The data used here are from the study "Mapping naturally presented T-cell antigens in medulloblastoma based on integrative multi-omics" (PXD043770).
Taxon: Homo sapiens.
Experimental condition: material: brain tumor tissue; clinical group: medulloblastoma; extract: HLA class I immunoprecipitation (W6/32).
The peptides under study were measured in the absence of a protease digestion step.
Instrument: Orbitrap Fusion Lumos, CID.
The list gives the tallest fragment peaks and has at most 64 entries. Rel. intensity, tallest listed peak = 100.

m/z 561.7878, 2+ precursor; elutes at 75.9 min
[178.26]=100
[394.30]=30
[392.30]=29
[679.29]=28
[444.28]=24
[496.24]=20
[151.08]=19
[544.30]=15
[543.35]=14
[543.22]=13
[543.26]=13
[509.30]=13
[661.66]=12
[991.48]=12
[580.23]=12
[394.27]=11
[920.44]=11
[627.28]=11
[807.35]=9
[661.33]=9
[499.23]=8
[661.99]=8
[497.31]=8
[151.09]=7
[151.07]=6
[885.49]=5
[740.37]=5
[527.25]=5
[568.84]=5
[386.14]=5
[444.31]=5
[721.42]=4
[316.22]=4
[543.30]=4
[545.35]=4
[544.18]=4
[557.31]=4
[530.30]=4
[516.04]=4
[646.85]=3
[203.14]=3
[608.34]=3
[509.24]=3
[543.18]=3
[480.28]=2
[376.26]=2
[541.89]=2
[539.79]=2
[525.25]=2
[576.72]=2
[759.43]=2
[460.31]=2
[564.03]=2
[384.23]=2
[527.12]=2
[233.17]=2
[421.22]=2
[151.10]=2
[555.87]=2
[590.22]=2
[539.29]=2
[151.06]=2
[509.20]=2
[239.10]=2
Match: SEFSEVQIAL 99%
PTMs: none
Precursor error: +0.5 ppm
Explained intensity: 22%
From protein: Transport and Golgi organization protein 1 homolog (MIA3, Q5JRA6)
Position in protein: 1323-1332
Observed mass: 1121.561 Da
Residues the ladder does not order: S1-F3, S4-E5
Peaks accounted for:
[178.26]=100 = unknown
[394.30]=30 = unknown
[392.30]=29 = unknown
[679.29]=28 = b6
[444.28]=24 = y4
[496.24]=20 = unknown
[151.08]=19 = unknown
[544.30]=15 = unknown
[543.35]=14 = y5
[543.22]=13 = unknown
[543.26]=13 = unknown
[509.30]=13 = unknown
[661.66]=12 = unknown
[991.48]=12 = b9
[580.23]=12 = b5
[394.27]=11 = unknown
[920.44]=11 = b8
[627.28]=11 = unknown
[807.35]=9 = b7
[661.33]=9 = unknown
[499.23]=8 = unknown
[661.99]=8 = unknown
[497.31]=8 = unknown
[151.09]=7 = unknown
[151.07]=6 = unknown
[885.49]=5 = unknown
[740.37]=5 = unknown
[527.25]=5 = unknown
[568.84]=5 = unknown
[386.14]=5 = unknown
[444.31]=5 = unknown
[721.42]=4 = unknown
[316.22]=4 = y3
[543.30]=4 = unknown
[545.35]=4 = unknown
[544.18]=4 = unknown
[557.31]=4 = unknown
[530.30]=4 = unknown
[516.04]=4 = unknown
[646.85]=3 = unknown
[203.14]=3 = y2
[608.34]=3 = unknown
[509.24]=3 = unknown
[543.18]=3 = unknown
[480.28]=2 = unknown
[376.26]=2 = unknown
[541.89]=2 = unknown
[539.79]=2 = unknown
[525.25]=2 = unknown
[576.72]=2 = unknown
[759.43]=2 = y7
[460.31]=2 = unknown
[564.03]=2 = unknown
[384.23]=2 = unknown
[527.12]=2 = unknown
[233.17]=2 = unknown
[421.22]=2 = unknown
[151.10]=2 = unknown
[555.87]=2 = unknown
[590.22]=2 = unknown
[539.29]=2 = unknown
[151.06]=2 = unknown
[509.20]=2 = unknown
[239.10]=2 = unknown